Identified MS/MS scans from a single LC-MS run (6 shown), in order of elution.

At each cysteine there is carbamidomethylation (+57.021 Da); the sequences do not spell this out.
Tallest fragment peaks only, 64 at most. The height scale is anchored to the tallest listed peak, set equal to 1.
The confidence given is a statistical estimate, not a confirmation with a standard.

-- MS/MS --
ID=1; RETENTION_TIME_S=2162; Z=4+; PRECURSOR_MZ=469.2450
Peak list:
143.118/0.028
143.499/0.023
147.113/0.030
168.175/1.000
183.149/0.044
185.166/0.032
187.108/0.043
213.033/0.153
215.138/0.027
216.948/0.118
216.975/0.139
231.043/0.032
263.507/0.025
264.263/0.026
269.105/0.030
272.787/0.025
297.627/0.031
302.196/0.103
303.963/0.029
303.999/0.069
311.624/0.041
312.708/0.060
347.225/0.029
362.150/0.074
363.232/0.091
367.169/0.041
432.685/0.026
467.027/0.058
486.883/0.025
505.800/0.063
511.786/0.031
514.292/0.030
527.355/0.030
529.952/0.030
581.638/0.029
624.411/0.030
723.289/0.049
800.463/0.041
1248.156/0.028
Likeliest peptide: MHESHLEPIEARPLSK
Reliability: 90%
Elemental formula: C81H132N24O25S
Theoretical neutral mass: 1872.9516 Da
Intensity explained: 10%
Protein's organism: Danio rerio
Precursor neutral mass: 1872.951 Da
Fragment ions: 147.113 is y1, 347.225 is y3, 800.463 is y7, 505.800 is y9(2+), 581.638 is y15(3+), 269.105 is b2, 311.624 is b5(2+), 432.685 is b7(2+)

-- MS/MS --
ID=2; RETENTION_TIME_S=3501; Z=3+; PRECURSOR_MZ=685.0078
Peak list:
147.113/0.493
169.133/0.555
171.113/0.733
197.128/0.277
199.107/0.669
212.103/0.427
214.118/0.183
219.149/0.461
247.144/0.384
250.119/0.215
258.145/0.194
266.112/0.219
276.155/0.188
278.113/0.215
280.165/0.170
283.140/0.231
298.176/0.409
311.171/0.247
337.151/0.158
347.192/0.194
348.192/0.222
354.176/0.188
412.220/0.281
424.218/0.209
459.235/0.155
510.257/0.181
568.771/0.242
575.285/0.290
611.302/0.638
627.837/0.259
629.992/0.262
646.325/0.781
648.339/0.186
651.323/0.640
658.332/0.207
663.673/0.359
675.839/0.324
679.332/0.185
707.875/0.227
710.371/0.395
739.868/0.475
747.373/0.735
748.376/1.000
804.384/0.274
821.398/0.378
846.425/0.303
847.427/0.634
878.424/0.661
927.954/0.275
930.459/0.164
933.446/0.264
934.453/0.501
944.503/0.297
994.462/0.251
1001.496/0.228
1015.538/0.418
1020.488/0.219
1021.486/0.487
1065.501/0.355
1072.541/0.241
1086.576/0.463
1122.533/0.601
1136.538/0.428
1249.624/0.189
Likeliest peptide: TPVNYTQLAAM[Oxidation]HVTYAEK
Reliability: 99%
Elemental formula: C91H141N23O29S
Theoretical neutral mass: 2051.9986 Da
Intensity explained: 57%
Protein's organism: Danio rerio
Precursor neutral mass: 2052.002 Da
Fragment ions: 147.113 is y1, 276.155 is y2, 347.192 is y3, 510.257 is y4, 611.302 is y5, 710.371 is y6, 847.427 is y7, 424.218 is y7(2+), 994.462 is y8, 1065.501 is y9, 1136.538 is y10, 568.771 is y10(2+), 1249.624 is y11, 739.868 is y13(2+), 821.398 is y14(2+), 878.424 is y15(2+), 927.954 is y16(2+), 651.323 is y17(3+), 199.107 is b2, 298.176 is b3, 412.220 is b4, 575.285 is b5, 804.384 is b7, 258.145 is y2-18, 1001.496 is y9-64, 1072.541 is y10-64, 846.425 is y15-64(2+), 280.165 is b3-18, 171.113 is a2, 663.673 is p-64(3+), 679.332 is p-17(3+), 169.133 is int. PV-28, 197.128 is int. PV, 214.118 is int. VN, 250.119 is int. NY-28, 278.113 is int. NY, 311.171 is int. PVN
Probably co-isolated: VFTSWTGGGAAASR/2 at m/z 684.34, with 247.144 is b2, 348.192 is b3, 646.325 is y8, 747.373 is y9, 933.446 is y10, 1020.488 is y11

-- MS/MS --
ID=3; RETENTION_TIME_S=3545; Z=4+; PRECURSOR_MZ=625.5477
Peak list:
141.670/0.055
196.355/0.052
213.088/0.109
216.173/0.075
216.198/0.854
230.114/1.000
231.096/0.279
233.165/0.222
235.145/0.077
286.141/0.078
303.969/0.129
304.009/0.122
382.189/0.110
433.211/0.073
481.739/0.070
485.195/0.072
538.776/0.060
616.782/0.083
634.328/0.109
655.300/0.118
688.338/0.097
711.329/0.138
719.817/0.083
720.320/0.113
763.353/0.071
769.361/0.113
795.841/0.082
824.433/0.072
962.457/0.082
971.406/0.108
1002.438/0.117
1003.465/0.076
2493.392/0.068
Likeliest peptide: HPQSALEQAVESM[Oxidation]GGHLNAYTSR
Reliability: 90%
Elemental formula: C104H163N33O37S
Theoretical neutral mass: 2498.1608 Da
Intensity explained: 20%
Protein's organism: Danio rerio
Precursor neutral mass: 2498.162 Da
Fragment ions: 711.329 is y6, 824.433 is y7, 655.300 is y12(2+), 719.817 is y13(2+), 769.361 is y14(2+), 634.328 is b6, 382.189 is b7(2+), 962.457 is b9, 481.739 is b9(2+), 720.320 is y13(2+) isotope

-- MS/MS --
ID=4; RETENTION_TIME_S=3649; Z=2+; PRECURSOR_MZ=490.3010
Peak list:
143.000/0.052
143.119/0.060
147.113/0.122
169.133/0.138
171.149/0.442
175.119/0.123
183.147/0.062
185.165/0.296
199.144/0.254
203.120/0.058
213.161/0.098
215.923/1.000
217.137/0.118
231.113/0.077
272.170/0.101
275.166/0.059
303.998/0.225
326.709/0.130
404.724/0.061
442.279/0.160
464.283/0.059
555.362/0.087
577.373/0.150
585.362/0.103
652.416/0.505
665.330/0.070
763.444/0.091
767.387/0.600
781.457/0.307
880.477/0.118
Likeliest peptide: VVEPLGLPR
Reliability: 99%
Elemental formula: C45H78N12O12
Theoretical neutral mass: 978.5862 Da
Intensity explained: 38%
Protein's organism: Danio rerio
Precursor neutral mass: 978.587 Da
Fragment ions: 175.119 is y1, 272.170 is y2, 442.279 is y4, 555.362 is y5, 652.416 is y6, 326.709 is y6(2+), 781.457 is y7, 199.144 is b2, 763.444 is y7-18, 171.149 is a2

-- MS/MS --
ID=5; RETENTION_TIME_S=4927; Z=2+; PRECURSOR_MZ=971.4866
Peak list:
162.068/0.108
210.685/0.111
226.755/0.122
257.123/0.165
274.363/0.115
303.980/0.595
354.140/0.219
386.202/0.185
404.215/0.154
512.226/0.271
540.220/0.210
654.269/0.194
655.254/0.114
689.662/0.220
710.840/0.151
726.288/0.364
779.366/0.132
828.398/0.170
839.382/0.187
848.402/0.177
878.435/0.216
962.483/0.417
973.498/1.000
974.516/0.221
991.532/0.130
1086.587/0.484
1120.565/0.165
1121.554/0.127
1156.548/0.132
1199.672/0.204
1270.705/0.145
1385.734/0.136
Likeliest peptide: QQNWDALIGGDQLVEQK
Reliability: 90%
Elemental formula: C84H132N24O29
Theoretical neutral mass: 1940.9592 Da
Intensity explained: 57%
Protein's organism: Danio rerio
Precursor neutral mass: 1940.959 Da
Fragment ions: 404.215 is y3, 973.498 is y9, 1086.587 is y10, 1199.672 is y11, 1270.705 is y12, 1385.734 is y13, 257.123 is b2, 386.202 is y3-18, 354.140 is b3-17, 540.220 is b4-17, 654.269 is b5-18, 655.254 is b5-17, 726.288 is b6-17, 839.382 is b7-17, 962.483 is p-18(2+)

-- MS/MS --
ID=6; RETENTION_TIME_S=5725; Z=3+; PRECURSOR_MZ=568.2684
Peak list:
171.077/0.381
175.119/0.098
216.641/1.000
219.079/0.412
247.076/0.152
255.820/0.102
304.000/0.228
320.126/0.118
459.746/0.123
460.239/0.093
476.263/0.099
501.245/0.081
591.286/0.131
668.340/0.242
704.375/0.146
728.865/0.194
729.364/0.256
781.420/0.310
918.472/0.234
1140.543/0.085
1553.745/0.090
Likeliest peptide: DMFDYLHLTASAYR
Reliability: 90%
Elemental formula: C77H111N19O23S
Theoretical neutral mass: 1701.7821 Da
Intensity explained: 44%
Protein's organism: Danio rerio
Precursor neutral mass: 1701.783 Da
Fragment ions: 175.119 is y1, 668.340 is y6, 781.420 is y7, 918.472 is y8, 459.746 is y8(2+), 728.865 is y12(2+), 247.076 is b2, 219.079 is a2, 729.364 is y12(2+) isotope

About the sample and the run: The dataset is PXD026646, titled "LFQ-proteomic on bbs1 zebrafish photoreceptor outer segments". Material from Danio rerio was analysed. The sample: material: photoreceptor outer segments (retina); genotype: bbs1 knockout; time: adult, 5 months; extract: sucrose gradient enriched outer segments. Proteolytic enzyme: trypsin. Data were collected with HCD fragmentation on Q Exactive HF.